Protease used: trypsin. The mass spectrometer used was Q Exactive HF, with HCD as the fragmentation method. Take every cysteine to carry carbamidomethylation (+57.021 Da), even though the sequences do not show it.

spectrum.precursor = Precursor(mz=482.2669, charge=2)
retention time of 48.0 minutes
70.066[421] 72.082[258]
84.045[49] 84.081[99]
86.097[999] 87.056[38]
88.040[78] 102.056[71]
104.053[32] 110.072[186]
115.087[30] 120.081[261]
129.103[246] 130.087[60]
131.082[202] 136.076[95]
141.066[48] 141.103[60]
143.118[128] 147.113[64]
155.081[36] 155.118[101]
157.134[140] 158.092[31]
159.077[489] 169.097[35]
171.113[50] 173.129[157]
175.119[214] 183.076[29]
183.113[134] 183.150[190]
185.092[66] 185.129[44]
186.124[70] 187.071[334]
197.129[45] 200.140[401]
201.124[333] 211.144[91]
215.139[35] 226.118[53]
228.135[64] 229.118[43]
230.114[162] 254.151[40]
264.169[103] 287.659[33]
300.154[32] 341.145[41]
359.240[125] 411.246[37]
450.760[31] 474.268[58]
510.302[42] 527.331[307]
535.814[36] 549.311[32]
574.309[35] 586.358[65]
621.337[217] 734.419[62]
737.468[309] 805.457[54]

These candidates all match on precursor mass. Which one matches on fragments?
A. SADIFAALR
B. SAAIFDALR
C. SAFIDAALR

SAAIFDALR (B). Matched b and y ion counts: 4 for A, 8 for B and 4 for C.

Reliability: confident, 99%
Peak identities:
86.097 → L/I immonium
88.040 → D immonium
120.081 → F immonium
131.082 → a2
141.066 → b2-H2O
158.092 → y1-NH3
159.077 → b2
175.119 → y1
230.114 → b3
300.154 → int(DAL)
359.240 → y3
474.268 → y4
621.337 → y5
734.419 → y6
805.457 → y7